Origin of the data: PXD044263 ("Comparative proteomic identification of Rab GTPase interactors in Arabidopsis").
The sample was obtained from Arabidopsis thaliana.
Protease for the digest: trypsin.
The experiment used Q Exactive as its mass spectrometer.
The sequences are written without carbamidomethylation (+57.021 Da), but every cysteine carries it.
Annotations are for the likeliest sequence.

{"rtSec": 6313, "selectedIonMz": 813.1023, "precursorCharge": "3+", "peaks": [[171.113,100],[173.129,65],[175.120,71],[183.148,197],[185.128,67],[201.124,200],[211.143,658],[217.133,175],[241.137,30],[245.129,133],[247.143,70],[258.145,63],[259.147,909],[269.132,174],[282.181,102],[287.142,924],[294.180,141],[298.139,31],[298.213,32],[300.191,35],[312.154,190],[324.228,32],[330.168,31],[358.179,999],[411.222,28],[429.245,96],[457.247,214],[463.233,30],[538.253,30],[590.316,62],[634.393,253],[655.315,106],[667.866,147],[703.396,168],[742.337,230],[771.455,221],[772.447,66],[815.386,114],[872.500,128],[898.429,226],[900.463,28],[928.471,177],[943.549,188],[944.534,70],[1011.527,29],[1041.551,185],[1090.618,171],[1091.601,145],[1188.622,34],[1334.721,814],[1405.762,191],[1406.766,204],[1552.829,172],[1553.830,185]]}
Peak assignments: AV internal = 171.113, SL-28 internal = 173.129, SL internal = 201.124, PF-28 internal = 217.133, PF internal = 245.129, VF internal = 247.143, a2 = 259.147, b2-18 = 269.132, SLV-18 internal = 282.181, b2 = 287.142, y2 = 294.180, SLV internal = 300.191, ESL-18 internal = 312.154, ESL internal = 330.168, b3 = 358.179, b4 = 457.247, FAPF internal = 463.233, y6 = 634.393, b6-18 = 655.315, y12^2+ = 667.866, y7 = 771.455, y8 = 872.500, y12 = 1334.721, y13 = 1405.762, y13 13C = 1406.766, y14 = 1552.829, y14 13C = 1553.830
Top candidate: [Acetyl]-LMAVESLVFAPFFATHGGILFK
Match confidence: 85%
Alternative assignments: anything else (confidence 15%)
Mods: acetylation on the N-terminus
Calculated monoisotopic mass: 2436.2916 Da
Intensity explained: 68%
Order not fixed by the main ion series: L1-M2, E5-V8, P11-A14, G17-L20, F21-K22